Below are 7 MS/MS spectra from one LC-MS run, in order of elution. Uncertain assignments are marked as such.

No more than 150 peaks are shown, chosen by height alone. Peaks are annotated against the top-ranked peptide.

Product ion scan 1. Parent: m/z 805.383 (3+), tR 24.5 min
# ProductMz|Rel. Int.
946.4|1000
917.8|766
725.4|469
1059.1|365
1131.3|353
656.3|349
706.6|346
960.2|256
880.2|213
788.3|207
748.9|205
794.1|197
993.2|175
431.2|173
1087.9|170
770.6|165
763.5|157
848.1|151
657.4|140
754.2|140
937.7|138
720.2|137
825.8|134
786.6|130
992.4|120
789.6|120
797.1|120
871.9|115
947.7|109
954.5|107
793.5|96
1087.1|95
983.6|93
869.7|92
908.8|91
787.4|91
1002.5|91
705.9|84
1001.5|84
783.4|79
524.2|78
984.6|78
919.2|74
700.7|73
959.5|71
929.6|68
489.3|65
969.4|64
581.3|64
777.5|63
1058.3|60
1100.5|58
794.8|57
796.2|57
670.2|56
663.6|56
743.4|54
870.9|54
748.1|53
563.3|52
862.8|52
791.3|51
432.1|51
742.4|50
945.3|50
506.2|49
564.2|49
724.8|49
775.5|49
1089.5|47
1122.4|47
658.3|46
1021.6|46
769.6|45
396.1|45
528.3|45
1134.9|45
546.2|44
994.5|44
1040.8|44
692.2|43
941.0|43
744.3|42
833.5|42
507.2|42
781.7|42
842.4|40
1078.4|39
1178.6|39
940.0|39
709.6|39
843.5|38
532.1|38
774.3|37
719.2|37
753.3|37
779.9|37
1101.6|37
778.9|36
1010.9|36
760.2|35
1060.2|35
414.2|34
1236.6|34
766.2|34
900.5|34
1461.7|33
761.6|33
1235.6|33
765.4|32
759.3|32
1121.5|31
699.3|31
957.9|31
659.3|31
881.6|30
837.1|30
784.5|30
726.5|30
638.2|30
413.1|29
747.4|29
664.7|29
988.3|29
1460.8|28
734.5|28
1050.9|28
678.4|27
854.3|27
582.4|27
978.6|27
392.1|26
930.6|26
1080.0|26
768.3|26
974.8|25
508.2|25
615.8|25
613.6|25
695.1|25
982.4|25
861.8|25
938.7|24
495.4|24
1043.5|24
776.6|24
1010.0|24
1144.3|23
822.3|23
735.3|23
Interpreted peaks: y4+ (431.2) | y7+ (656.3) | y9+ (842.4) | y11+ (1043.5) | y12+ (1100.5) | y17++ (797.1) | y18++ (825.8) | y20++ (917.8) | y21++ (946.4) | y24++ (1087.1) | y24+++ (725.4) | y25+++ (754.2) | b5+ (396.1) | b6+ (524.2) | b7+ (581.3) | b9+ (765.4) | b10+ (822.3) | b13+ (1089.5) | b20++ (880.2) | b23++ (992.4) | b23-H2O++ (983.6) | y26+++ or b18++ (786.6) | y4+ iso1 (432.1) | b7+ iso1 (582.4) | y7+ iso1 (657.4) | y12+ iso1 (1101.6)
Possible peptides: {"GPSGPQGPSGPP(ox)GPKGNSGEPGAP(ox)GNK": 0.70}
Precursor neutral mass: 2413.127 Da

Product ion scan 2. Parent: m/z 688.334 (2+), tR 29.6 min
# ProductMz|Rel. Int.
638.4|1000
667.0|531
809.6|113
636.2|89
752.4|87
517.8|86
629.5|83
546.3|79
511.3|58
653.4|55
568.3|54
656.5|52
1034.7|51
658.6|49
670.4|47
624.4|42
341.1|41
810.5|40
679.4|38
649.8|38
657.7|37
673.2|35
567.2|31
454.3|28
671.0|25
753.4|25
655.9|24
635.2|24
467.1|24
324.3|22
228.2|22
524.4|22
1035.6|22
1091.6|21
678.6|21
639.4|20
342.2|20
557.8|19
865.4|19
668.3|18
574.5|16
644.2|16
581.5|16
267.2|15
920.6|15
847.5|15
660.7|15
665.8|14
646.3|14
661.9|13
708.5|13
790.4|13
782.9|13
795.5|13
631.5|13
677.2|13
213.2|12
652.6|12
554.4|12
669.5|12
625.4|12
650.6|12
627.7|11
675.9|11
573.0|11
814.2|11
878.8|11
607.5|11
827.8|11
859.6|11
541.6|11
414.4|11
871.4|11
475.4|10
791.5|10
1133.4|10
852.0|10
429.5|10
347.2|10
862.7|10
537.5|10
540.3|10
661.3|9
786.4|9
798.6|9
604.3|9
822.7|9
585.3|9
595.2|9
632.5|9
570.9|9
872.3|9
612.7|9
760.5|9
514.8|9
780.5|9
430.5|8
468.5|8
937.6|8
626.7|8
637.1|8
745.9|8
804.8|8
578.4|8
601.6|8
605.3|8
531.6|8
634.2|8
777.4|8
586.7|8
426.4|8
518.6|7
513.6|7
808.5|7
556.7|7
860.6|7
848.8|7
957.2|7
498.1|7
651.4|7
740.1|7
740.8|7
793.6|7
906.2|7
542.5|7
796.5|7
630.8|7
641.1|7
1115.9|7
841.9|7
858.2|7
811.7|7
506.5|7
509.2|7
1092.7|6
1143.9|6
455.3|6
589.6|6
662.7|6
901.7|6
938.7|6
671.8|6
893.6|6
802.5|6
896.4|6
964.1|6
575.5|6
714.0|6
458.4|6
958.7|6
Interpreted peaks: -
Possible peptides: unidentified
Precursor neutral mass: 1374.653 Da

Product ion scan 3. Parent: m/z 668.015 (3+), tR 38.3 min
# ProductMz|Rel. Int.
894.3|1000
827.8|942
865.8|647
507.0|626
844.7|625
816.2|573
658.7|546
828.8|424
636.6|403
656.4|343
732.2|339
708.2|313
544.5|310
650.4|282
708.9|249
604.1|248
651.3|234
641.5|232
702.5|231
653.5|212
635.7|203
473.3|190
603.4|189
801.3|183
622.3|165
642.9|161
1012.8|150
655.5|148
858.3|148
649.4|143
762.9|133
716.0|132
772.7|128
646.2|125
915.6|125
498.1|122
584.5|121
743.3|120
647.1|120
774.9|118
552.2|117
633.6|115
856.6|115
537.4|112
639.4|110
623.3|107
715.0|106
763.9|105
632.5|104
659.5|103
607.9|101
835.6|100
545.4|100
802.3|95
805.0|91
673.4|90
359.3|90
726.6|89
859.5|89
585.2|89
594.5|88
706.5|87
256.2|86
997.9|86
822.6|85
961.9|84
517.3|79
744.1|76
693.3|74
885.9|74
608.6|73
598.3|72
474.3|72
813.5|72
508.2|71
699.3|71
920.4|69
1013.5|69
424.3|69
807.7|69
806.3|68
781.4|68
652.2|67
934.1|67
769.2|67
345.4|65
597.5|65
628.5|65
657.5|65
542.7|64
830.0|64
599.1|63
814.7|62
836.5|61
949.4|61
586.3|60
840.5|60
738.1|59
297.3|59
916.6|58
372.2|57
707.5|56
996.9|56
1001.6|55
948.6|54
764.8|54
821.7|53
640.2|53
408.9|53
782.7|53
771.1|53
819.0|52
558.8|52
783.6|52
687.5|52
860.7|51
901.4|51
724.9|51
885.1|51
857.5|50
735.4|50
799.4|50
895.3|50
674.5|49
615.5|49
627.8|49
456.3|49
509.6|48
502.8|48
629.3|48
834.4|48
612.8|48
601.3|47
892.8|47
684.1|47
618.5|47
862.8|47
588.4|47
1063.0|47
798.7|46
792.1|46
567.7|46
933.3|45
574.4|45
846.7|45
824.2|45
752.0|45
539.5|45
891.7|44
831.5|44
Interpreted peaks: -
Possible peptides: not identified
Precursor neutral mass: 2001.023 Da

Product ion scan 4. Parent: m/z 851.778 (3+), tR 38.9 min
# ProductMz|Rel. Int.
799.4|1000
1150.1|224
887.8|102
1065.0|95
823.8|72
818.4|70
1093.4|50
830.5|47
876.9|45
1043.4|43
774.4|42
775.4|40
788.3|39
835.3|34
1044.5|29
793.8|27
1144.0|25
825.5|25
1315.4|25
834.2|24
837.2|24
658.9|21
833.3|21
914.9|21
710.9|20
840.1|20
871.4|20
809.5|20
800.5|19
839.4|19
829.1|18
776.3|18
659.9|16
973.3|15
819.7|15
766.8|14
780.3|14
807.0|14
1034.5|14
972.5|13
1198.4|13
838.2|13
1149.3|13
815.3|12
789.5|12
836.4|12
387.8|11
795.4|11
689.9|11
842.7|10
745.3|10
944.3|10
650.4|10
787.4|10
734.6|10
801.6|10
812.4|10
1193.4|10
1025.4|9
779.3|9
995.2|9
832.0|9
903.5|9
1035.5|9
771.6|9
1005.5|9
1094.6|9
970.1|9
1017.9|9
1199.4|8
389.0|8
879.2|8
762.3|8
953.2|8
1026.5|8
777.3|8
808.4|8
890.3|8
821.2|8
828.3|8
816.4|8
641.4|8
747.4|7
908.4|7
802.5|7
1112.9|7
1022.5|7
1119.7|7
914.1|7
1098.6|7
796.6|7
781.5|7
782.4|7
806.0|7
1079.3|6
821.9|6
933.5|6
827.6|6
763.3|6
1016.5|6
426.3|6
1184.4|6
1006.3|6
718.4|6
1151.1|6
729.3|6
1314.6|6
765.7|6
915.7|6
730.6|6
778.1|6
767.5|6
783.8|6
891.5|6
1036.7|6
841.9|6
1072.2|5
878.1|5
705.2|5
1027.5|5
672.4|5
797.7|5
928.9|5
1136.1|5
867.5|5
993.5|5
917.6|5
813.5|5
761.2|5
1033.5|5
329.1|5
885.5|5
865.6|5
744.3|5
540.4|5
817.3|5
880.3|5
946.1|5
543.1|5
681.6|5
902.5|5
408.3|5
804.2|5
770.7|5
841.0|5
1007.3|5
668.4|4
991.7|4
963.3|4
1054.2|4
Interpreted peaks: y17++ (823.8) | y19++ (887.8) | y23++ (1065.0) | y26+++ (799.4) | y27+++ (818.4) | b10-H2O+ (833.3)
Possible peptides: {"TGPP(ox)GPSGIAGPP(ox)GPP(ox)GAAGKEGIRGPR": 0.25}
Precursor neutral mass: 2552.312 Da

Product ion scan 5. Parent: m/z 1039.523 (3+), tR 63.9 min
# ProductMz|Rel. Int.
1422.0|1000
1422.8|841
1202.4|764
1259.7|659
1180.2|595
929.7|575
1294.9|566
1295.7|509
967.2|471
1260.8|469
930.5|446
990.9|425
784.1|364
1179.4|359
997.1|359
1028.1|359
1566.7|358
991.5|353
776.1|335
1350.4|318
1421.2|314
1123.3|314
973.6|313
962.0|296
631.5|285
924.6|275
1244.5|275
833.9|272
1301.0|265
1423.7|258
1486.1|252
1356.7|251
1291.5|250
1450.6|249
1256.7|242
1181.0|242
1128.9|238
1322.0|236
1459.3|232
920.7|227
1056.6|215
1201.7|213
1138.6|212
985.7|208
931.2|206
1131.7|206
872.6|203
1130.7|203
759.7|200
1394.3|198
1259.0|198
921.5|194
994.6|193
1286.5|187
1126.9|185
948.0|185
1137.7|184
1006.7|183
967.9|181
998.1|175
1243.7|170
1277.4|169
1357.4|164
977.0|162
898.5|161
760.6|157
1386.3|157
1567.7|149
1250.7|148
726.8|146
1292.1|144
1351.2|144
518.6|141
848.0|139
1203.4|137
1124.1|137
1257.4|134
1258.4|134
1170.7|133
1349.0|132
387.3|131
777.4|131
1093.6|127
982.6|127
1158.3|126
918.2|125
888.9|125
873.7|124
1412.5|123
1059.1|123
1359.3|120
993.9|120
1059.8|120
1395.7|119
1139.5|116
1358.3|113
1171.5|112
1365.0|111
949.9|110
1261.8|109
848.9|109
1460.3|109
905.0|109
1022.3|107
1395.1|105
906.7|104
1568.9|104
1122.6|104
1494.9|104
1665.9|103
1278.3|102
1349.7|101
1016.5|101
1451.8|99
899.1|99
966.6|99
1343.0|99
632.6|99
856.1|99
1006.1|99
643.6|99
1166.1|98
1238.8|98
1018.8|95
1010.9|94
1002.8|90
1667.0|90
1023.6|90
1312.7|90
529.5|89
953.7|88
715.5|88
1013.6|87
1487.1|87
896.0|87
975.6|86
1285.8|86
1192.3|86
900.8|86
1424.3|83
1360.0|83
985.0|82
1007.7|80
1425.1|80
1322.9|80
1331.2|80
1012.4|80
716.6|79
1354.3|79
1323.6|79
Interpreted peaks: y12+ (1451.8) | y13++ (776.1) | y16++ (924.6) | y25++ (1459.3) | b13+ (1566.7) | b13++ (784.1) | b14+ (1665.9) | b19++ (1122.6) | b20++ (1179.4) | b21++ (1259.0) | b17-NH3++ (1012.4) | b13+ iso1 (1567.7) | b14+ iso1 (1667.0)
Possible peptides: {"(carb)-RSQPVDQDWNSPLVTLC(cam)FGLC(cam)VLGRR": 0.85}
Calculated mass: 3115.5444 Da
Protein match: Pecanex-like protein 3 (Pcnx3, Q8VI59)
Location: 1565-1590
Precursor neutral mass: 3115.547 Da

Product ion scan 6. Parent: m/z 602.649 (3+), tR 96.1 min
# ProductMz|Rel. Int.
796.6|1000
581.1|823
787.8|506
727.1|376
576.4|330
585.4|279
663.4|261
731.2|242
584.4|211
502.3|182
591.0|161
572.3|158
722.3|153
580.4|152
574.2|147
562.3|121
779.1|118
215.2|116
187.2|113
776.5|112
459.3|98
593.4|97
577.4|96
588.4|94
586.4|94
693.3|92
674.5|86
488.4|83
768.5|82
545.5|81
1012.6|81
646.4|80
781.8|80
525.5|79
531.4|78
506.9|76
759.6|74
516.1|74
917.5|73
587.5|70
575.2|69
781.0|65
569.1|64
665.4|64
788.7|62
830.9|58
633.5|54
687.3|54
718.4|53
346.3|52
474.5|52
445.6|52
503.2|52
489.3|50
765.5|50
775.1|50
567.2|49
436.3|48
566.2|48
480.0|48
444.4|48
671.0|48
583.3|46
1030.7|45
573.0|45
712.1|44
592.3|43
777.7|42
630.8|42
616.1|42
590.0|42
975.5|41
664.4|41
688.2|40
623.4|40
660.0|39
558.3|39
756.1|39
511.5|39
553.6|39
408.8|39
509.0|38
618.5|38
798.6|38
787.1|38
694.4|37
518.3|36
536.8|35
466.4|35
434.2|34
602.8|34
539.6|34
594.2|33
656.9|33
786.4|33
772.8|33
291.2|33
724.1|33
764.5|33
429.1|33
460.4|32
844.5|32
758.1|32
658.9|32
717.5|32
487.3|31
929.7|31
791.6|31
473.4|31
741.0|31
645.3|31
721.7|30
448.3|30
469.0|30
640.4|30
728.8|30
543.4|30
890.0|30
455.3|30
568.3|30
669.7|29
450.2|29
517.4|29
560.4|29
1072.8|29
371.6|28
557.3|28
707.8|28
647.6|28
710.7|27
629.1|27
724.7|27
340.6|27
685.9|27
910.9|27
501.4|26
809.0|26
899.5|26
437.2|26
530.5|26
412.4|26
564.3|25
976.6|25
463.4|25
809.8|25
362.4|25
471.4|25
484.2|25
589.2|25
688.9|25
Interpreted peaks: y3+ (291.2) | y5+ (562.3) | y6+ (663.4) | y7+ (776.5) | y10++ (545.5) | y12++ (674.5) | y13++ (731.2) | y14++ (796.6) | b2+ (215.2) | b4+ (459.3) | b5+ (588.4) | b8+ (917.5) | b10++ (572.3) | y6-NH3+ (646.4) | b9-H2O+ (1012.6) | a2+ (187.2) | b4+ iso1 (460.4) | b5+ iso1 (589.2) | y6+ iso1 (664.4) | y7+ iso1 (777.7)
Possible peptides: {"DVMLEELSLLTN(deam)RGSK": 0.85}
Calculated mass: 1804.9241 Da
Protein match: Myozenin-1 (Myoz1, Q9JK37)
Location: 43-58
Precursor neutral mass: 1804.925 Da

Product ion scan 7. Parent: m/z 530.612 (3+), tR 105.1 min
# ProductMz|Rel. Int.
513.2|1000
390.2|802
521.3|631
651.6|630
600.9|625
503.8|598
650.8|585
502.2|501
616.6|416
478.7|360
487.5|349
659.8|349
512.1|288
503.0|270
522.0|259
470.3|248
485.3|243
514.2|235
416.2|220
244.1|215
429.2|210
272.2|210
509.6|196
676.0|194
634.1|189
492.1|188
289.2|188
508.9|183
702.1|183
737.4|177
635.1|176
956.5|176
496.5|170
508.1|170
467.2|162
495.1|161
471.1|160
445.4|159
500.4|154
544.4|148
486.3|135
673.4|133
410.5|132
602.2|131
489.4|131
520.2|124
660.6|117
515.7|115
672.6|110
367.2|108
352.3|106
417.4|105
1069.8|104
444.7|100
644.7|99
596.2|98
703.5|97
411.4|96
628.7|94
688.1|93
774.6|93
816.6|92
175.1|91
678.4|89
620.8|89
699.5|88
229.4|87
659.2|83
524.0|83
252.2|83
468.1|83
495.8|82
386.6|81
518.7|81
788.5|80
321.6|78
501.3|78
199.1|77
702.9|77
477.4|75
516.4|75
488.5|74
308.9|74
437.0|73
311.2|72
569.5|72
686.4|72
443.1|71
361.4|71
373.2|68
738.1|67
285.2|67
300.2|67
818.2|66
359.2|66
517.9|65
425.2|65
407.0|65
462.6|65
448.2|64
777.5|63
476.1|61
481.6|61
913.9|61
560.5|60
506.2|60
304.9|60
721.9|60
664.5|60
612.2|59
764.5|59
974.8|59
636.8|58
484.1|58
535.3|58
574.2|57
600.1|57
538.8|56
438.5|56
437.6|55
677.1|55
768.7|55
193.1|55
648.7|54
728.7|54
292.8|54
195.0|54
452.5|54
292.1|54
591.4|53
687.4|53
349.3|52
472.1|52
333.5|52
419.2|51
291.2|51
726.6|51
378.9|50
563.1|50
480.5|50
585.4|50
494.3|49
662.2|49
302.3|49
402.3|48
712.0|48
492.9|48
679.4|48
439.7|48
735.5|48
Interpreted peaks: y1+ (175.1) | y2+ (289.2) | y3+ (390.2) | y5+ (616.6) | y6+ (703.5) | y6++ (352.3) | y7+ (816.6) | y11++ (659.8) | b2+ (272.2) | b4+ (516.4) | b8++ (487.5) | b9++ (544.4) | b10++ (600.9) | b11++ (651.6) | y4-H2O+ (485.3) | b8-H2O++ (478.7) | a2+ (244.1)
Possible peptides: {"(cam)-DVMLEELSLLTNR": 0.35, "D(cam)VMLEELSLLTNR": 0.25, "DVM(cam)LEELSLLTNR": 0.10}
Localization is not certain.
Precursor neutral mass: 1588.814 Da

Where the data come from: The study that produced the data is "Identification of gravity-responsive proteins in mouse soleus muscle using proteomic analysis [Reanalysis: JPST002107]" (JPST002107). The sample was prepared from Mus musculus. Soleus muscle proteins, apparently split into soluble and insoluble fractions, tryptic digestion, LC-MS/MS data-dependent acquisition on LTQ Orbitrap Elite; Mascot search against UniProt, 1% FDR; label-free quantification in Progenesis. The sample: strain: C57BL/6J; material: soleus muscle; treatment: hypergravity. Enzyme: trypsin. Note that the instrument was LTQ Orbitrap Elite. Expect fragment mass errors of up to 0.5 m/z.